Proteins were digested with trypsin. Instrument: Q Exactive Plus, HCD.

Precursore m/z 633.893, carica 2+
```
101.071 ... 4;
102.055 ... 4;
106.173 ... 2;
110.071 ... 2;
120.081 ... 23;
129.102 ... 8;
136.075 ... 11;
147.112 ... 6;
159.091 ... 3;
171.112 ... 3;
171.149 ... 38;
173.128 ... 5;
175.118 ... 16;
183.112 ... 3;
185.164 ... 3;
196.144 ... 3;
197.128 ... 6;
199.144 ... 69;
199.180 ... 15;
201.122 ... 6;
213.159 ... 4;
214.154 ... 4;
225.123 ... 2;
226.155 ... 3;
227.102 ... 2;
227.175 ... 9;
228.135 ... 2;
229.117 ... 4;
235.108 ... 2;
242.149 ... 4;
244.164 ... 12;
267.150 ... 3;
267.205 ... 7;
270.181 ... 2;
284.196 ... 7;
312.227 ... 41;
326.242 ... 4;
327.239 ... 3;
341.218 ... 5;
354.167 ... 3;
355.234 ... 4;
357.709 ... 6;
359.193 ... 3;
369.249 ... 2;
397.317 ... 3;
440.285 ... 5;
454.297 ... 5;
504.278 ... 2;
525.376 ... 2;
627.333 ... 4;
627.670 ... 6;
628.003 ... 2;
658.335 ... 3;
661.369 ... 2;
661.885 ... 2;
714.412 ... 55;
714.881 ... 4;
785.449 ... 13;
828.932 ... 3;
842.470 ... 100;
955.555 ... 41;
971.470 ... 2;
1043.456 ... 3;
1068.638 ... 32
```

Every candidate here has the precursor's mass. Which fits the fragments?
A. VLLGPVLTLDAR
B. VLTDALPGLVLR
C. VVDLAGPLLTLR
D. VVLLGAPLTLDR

Choice D (VVLLGAPLTLDR). Series b and y, matched ions: 3 for A, 2 for B, 3 for C and 10 for D.

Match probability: 0.99
Identified fragments: [(175.118, "y1"), (504.278, "y4"), (714.412, "y6"), (357.709, "y6²⁺"), (785.449, "y7"), (842.470, "y8"), (955.555, "y9"), (1068.638, "y10"), (199.144, "b2"), (312.227, "b3"), (171.149, "a2"), (171.112, "internal LG"), (185.164, "internal VL-CO"), (199.180, "internal LL-CO"), (201.122, "internal LD-CO"), (213.159, "internal VL"), (227.175, "internal LL"), (229.117, "internal LD"), (242.149, "internal LGA"), (284.196, "internal LLG"), (326.242, "internal VLL"), (355.234, "internal LLGA")]